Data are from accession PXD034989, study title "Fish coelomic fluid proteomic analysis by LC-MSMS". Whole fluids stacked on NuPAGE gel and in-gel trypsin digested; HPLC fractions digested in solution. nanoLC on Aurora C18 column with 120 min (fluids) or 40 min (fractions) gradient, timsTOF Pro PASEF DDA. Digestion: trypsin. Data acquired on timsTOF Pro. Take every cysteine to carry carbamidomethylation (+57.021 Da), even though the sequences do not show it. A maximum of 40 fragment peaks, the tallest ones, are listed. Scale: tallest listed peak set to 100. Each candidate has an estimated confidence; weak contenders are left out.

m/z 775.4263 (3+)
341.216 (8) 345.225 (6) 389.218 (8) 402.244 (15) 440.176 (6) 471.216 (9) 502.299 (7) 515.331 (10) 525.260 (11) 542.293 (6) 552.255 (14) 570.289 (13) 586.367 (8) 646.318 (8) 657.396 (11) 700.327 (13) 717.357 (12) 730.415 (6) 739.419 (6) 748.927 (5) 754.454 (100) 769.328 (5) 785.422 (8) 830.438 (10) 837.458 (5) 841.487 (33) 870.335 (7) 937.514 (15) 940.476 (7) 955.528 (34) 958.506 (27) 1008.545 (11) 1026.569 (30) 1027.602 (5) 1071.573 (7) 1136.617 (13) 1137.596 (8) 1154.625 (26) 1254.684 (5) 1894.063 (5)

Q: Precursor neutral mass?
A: 2323.257 Da, from (m/z − 1.00728) × 3.

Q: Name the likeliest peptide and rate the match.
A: AIDNGVFIQLVQANSPAALGGLR - 99%

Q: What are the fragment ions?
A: 345.225 = y3; 402.244 = y4; 515.331 = y5; 586.367 = y6; 657.396 = y7; 754.454 = y8; 841.487 = y9; 955.528 = y10; 1026.569 = y11; 1154.625 = y12; 471.216 = b5; 570.289 = b6; 717.357 = b7; 830.438 = b8; 958.506 = b9; 1071.573 = b10; 937.514 = y10-H2O; 1008.545 = y11-H2O; 1136.617 = y12-H2O; 1137.596 = y12-NH3; 739.419 = y15-NH3^2; 1894.063 = y19-NH3; 700.327 = b7-NH3; 940.476 = b9-H2O; 542.293 = a6; 341.216 = int QLV; 389.218 = int FIQ; 502.299 = int FIQL